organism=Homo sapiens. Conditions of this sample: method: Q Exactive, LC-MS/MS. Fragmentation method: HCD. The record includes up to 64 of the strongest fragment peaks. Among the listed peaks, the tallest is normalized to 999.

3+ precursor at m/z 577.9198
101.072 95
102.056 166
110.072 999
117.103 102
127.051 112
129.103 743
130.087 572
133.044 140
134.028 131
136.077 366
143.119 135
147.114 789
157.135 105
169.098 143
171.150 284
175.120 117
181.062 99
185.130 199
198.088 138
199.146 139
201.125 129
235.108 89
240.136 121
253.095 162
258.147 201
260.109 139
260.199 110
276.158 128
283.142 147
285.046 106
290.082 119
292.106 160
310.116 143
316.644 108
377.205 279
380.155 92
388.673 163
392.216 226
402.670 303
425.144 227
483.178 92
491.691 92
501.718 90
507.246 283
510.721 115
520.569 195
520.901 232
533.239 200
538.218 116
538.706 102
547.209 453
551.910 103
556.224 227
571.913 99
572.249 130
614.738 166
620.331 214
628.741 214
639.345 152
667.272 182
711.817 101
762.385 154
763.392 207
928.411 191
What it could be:
1) GDHDLEHC(cam)Q(deam)YVTEK, probability 99%
PTMs: carbamidomethylation on C8 and deamidation on Q9; Formula: C72H106N20O28S; Source protein: Fructose-bisphosphate aldolase B (ALDOB, P05062); Protein's organism: Homo sapiens; Order not shown by the fragments: G1-D2, L5-E6, C8-Q9
Interpreted peaks: y1 = 147.114 | y2 = 276.158 | y3 = 377.205 | y5 = 639.345 | y7 = 928.411 | y8++ = 533.239 | y11++ = 711.817 | y12+++ = 520.569 | b3 = 310.116 | b4 = 425.144 | b6 = 667.272 | b7++ = 402.670 | b9++ = 547.209 | b10++ = 628.741 | y1-H2O = 129.103 | y1-NH3 = 130.087 | y2-H2O = 258.147 | b3-H2O = 292.106 | precursor-H2O+++ = 571.913 | precursor-NH3+++ = 572.249 | internal VT = 201.125 | internal DH = 253.095 | internal C(cam)Q(deam) = 290.082 | imm(E) = 102.056 | imm(H) = 110.072 | imm(C(cam)) = 133.044 | imm(Y) = 136.077 | y12+++ 13C = 520.901